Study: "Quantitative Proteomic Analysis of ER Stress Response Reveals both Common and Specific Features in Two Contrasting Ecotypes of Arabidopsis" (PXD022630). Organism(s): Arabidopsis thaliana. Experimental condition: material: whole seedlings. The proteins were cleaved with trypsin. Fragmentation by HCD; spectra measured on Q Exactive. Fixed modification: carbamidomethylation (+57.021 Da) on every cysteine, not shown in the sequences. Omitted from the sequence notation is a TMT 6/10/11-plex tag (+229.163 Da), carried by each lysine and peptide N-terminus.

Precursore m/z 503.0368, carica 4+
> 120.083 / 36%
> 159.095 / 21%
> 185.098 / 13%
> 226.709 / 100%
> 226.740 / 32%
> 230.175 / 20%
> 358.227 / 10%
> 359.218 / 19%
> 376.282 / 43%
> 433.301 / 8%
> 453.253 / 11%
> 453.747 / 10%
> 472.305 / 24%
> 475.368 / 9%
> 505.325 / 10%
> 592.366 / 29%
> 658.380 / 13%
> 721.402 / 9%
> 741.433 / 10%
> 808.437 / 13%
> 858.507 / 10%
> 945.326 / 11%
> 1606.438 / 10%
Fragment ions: [(376.282, "y1 +K"), (505.325, "y2 +E"), (592.366, "y3 +S"), (721.402, "y4 +E"), (808.437, "y5 +S"), (453.253, "y6(2+) +P"), (359.218, "b1 +E"), (472.305, "b2 +L"), (658.380, "b3 +W"), (858.507, "b5 +TV"), (741.433, "b4-H2O"), (185.098, "int(PS)"), (120.083, "immonium F"), (159.095, "immonium W"), (230.175, "whole tag")]
Peptide candidates:
  ELWTVVFPSESEK, confident
Modified residues: only the fixed ones
Elemental formula: C88[13C]8H147N17[15N]2O27
Cleavages seen: 10 of 12